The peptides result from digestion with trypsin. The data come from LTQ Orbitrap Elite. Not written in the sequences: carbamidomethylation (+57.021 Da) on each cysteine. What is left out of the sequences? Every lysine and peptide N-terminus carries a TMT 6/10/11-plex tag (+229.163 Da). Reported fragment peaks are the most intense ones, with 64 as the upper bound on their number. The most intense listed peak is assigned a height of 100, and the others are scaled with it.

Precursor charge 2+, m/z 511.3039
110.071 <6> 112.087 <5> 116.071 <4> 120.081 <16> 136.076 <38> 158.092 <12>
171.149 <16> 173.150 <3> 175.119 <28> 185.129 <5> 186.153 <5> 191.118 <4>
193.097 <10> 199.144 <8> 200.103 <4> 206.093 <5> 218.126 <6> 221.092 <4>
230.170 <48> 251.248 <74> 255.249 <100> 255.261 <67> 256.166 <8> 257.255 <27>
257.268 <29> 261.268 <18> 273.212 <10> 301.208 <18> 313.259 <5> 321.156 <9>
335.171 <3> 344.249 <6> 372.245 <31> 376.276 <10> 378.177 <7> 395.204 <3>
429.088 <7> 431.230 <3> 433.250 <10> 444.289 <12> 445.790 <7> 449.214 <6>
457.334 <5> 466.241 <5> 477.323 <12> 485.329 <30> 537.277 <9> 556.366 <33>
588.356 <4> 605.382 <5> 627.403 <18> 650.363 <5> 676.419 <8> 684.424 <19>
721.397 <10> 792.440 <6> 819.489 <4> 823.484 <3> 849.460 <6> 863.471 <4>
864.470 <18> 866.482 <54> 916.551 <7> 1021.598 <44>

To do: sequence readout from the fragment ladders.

Given a precursor m/z of 511.3039 and a charge of 2+, the neutral mass equals 1020.593 Da.

The y ladder begins at 19.018 (water plus a proton) and is read from the C-terminus:
y1 175.119: +156.101 = R
y3 395.204: +220.085 = possibly G + Y
y4 466.241: +71.037 = A
y5 537.277: +71.036 = A
y6 650.363: +113.086 = L/I
y7 721.397: +71.034 = A
Delta mass, final y ion to intact peptide (MH+): 300.20 = A with the terminal +229.16

From the N-terminus, the b series, with one proton (1.007) as its origin:
b1 301.208: +300.201 = A with the terminal +229.16
b2 372.245: +71.037 = A
b3 485.329: +113.084 = L/I
b4 556.366: +71.037 = A
b5 627.403: +71.037 = A
b6 684.424: +57.021 = G
MH+ less water exceeds the last b ion by 319.17, corresponding to possibly R + Y

From b 684.424, y 175.119 and the neutral mass: 163.06 = Y

matched_peptide = AAIAAGYR; calculated_mass = 1020.592 Da. Note that the steps do not separate L from I.

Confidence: almost certain, 99%
Assigned peaks: 112.087 [imm R-NH3] | 136.076 [imm Y] | 158.092 [y1-NH3] | 175.119 [y1] | 200.103 [int AAG] | 230.170 [cleaved tag] | 256.166 [int AIA] | 273.212 [a1] | 301.208 [b1] | 321.156 [y2-NH3] | 344.249 [a2] | 372.245 [b2] | 378.177 [y3-NH3] | 395.204 [y3] | 449.214 [y4-NH3] | 457.334 [a3] | 466.241 [y4] | 485.329 [b3] | 537.277 [y5] | 556.366 [b4] | 627.403 [b5] | 650.363 [y6] | 684.424 [b6] | 721.397 [y7] | 1021.598 [parent]